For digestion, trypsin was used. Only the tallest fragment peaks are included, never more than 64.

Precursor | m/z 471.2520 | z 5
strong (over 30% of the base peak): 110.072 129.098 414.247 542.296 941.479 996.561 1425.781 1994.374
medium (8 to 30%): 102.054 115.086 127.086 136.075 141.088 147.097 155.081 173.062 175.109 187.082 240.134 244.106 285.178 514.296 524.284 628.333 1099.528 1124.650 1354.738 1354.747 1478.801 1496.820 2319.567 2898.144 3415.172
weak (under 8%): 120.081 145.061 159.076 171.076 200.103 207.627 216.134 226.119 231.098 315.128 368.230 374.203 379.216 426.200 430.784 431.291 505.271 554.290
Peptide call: SSKPAAADGAAATEKPAAGASKPAAR
ID confidence: probable, 90%
Alternative assignments: none
Share of listed intensity explained: 38% | Backbone bonds with an ion: 8 of 25 | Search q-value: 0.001
Matched peaks: imm. E (102.054), int GAA (200.103), y4++ (207.627), int PAA (240.134), int AADG (315.128), int KPAA (368.230), y8++ (379.216), y4 (414.247), int PAAAD (426.200), a6 (514.296), b6-H2O (524.284), b6 (542.296), y11 (996.561), y12 (1124.650), y14 (1354.747), y15 (1425.781), y16-H2O (1478.801), y16 (1496.820)